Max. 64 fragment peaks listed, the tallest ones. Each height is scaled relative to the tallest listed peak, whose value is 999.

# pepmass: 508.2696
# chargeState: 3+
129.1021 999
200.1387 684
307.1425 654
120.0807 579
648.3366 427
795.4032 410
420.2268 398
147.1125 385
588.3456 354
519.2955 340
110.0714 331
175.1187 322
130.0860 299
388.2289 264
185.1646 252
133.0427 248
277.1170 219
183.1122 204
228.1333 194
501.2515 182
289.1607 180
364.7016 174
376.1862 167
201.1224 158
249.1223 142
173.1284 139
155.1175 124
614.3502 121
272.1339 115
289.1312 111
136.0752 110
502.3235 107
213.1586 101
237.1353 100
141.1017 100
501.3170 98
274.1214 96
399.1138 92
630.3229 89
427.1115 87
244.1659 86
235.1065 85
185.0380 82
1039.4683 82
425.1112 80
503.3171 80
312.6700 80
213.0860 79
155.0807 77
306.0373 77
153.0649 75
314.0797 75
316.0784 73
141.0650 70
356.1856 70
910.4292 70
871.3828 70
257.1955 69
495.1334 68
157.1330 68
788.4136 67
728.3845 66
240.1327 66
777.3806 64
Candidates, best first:
* NLKKEN[Deamidated]FEVLC[Carbamidomethyl]K (0.95)
PTMs: deamidation on N6 and carbamidomethylation on C11
Chemical formula: C67H111N17O21S
Calculated monoisotopic mass: 1521.7861 Da
Precursor mass error: +0.6 ppm
Share of listed intensity explained: 61%
Bonds covered: 9 of 11
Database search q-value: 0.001
Protein's organism: Bos taurus
Peak identities: y1-H2O = 129.10, a2 = 200.14, y2 = 307.14, Imm-F = 120.08, y5 = 648.34, y6 = 795.40, y3 = 420.23, y1 = 147.11, y4 = 519.30, y1-NH3 = 130.09, int VL-CO = 185.16, Imm-C(cam) = 133.04, int FE = 277.12, b2 = 228.13, b6^2 = 364.70, int FEV = 376.19, int FE-CO = 249.12, y2-H2O = 289.13, int VL = 213.16, int LC[Carbamidomethyl] = 274.12, y5-H2O = 630.32, y8 = 1039.47, b6-NH3^2 = 356.19, y7 = 910.43, int KK = 257.20, b6 = 728.38

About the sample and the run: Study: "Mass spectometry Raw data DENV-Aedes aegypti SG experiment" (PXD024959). Species listed for the study: Aedes aegypti and Dengue virus. DENV2 virions grown in C6/36 cells, sucrose-gradient purified, incubated 1 h at 30 °C with or without salivary gland extract, re-purified, heat inactivated, precipitated, trypsin digested; LC-MS/MS on Orbitrap; Mascot/Scaffold search. Proteins were subjected to digestion with trypsin.